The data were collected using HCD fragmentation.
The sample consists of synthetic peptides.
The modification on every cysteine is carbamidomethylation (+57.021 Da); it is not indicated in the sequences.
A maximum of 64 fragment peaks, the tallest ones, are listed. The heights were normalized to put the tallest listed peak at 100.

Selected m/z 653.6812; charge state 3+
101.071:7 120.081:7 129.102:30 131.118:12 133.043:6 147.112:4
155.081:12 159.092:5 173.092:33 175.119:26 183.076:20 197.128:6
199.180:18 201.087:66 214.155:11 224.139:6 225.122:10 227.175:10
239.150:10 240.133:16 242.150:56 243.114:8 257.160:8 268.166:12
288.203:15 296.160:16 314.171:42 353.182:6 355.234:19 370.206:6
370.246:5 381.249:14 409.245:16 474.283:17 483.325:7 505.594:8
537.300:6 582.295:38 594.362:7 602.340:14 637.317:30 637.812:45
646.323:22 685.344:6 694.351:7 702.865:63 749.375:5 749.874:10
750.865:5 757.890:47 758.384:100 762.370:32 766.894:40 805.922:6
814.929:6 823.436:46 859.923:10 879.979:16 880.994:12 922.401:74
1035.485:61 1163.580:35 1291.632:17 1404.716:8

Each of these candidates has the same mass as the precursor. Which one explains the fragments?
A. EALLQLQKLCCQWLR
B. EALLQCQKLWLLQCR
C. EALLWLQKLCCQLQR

A, that is, EALLQLQKLCCQWLR.

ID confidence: 99%
Explained peaks:
  101.071 imm(Q)
  133.043 imm(C(cam))
  159.092 imm(W)
  173.092 a2
  175.119 y1
  183.076 b2-H2O
  199.180 internal LL-CO
  201.087 b2
  214.155 internal LQ-CO
  227.175 internal LL
  242.150 internal LQ
  257.160 internal QK
  288.203 y2
  296.160 b3-H2O
  314.171 b3
  355.234 internal LLQ
  370.206 internal QLQ
  370.246 internal LQK
  409.245 b4-H2O
  474.283 y3
  483.325 internal LQKL
  537.300 b5-H2O
  582.295 y8++
  602.340 y4
  637.812 y9-NH3++
  646.323 y9++
  694.351 y10-NH3++
  702.865 y10++
  758.384 y11-NH3++
  762.370 y5
  766.894 y11++
  814.929 y12-NH3++
  823.436 y12++
  879.979 y13++
  922.401 y6
  1035.485 y7
  1163.580 y8
  1291.632 y9
  1404.716 y10